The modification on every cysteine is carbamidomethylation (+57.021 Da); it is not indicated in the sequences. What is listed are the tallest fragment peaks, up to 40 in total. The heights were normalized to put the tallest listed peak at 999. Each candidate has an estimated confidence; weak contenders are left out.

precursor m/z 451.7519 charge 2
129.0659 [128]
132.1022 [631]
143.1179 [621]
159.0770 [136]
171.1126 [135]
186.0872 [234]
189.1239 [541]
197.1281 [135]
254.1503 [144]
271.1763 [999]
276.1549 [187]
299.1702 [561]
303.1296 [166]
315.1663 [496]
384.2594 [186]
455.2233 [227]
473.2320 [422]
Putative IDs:
* AGGLLGTGSGL	very strong, 99%
Modifications: none
Theoretical neutral mass: 901.4869 Da
Error: +2.6 ppm
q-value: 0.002
Taxon: Homo sapiens
Precursor neutral mass: 901.489 Da
Specificity: one end was not made by the enzyme
Peak assignments:
| m/z | ion |
|---|---|
| 271.1763 | a4 |
| 132.1022 | y1 |
| 299.1702 | b4 |
| 189.1239 | y2 |
| 315.1663 | y4-H2O |
| 473.2320 | y6-H2O |
| 186.0872 | b3 |
| 276.1549 | y3 |
| 303.1296 | GTGS internal |
| 159.0770 | GT internal |
| 171.1126 | y2-H2O |
| 129.0659 | b2 |

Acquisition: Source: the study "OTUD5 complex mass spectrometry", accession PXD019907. The sample comes from Homo sapiens. Protein cleavage by trypsin. The instrument in this experiment was Q Exactive HF; ions were fragmented by HCD.